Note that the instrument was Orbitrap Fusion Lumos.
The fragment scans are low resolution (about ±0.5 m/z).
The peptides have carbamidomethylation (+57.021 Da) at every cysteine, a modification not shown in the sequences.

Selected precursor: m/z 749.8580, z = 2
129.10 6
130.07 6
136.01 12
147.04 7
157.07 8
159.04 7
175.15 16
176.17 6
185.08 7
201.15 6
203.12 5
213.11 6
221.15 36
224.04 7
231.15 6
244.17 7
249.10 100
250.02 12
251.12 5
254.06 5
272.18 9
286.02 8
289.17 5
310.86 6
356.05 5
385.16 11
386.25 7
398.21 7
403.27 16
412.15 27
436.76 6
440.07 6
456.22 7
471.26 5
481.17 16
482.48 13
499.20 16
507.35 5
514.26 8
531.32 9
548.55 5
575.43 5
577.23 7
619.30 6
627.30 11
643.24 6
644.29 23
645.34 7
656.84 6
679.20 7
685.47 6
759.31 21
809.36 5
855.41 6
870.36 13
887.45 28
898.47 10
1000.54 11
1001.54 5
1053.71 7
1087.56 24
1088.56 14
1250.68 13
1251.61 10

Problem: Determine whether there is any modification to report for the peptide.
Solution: Yes, ammonia loss on the N-terminus.

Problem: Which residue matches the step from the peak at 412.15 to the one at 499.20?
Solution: The gap equals 87.05 and corresponds to serine (S), which has a residue mass of 87.03.

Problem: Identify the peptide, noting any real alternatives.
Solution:
#1 [Ammonia-loss]-QHYSLQDLQNNR (confidence 0.99)

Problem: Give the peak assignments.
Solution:
- b2, 249.10
- a2, 221.15
- y7, 887.45
- b3, 412.15
- y9, 1087.56
- y5, 644.29
- y6, 759.31
- b4-H2O, 481.17
- y3, 403.27
- y1, 175.15
- b4, 499.20
- y9 M+1, 1088.56
- y7-NH3, 870.36
- y10, 1250.68
- immonium Y, 136.01
- y3-H2O, 385.16
- y8, 1000.54
- y5-NH3, 627.30
- y10 M+1, 1251.61
- y4, 531.32
- y2-NH3, 272.18
- y1-H2O, 157.07
- y4-NH3, 514.26
- y5 M+1, 645.34
- b7, 855.41
- b2-H2O, 231.15
- y8 M+1, 1001.54
- a4, 471.26
- y2, 289.17